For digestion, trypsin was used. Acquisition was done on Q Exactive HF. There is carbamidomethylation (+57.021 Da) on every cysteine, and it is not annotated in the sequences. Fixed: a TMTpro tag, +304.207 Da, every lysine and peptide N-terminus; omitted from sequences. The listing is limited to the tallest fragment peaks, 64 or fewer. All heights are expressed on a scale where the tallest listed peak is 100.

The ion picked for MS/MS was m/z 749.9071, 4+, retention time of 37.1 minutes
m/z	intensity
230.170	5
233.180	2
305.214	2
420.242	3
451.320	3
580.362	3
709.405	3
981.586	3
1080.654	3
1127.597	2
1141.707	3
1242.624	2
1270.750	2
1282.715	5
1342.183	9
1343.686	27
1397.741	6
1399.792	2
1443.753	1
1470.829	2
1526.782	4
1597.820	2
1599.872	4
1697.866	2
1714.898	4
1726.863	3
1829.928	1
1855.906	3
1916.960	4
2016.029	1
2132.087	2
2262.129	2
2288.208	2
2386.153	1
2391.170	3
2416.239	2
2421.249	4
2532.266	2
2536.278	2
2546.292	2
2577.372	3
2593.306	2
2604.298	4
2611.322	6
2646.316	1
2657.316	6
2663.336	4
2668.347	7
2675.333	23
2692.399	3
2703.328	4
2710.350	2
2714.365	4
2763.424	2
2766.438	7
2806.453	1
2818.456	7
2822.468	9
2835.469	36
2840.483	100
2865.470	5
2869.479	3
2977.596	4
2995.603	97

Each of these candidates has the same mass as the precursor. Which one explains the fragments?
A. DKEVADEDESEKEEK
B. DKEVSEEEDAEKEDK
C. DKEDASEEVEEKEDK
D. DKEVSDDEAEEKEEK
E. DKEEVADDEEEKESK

D

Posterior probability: 99%
Peaks accounted for: 1397.741 [b7], 1282.715 [b6], 1526.782 [b8], 1714.898 [y9], 1599.872 [y8], 1916.960 [y11], 2577.372 [y14], 1726.863 [b10], 1080.654 [b4], 420.242 [b1], 709.405 [y3], 451.320 [y1], 580.362 [y2], 981.586 [b3], 1855.906 [b11], 1141.707 [y4], 305.214 [cleaved tag], 1597.820 [b9], 2546.292 [b14], 2288.208 [b12], 1470.829 [y7], 1270.750 [y5], 1697.866 [y9-17], 1399.792 [y6], 2016.029 [y12], 1829.928 [y10]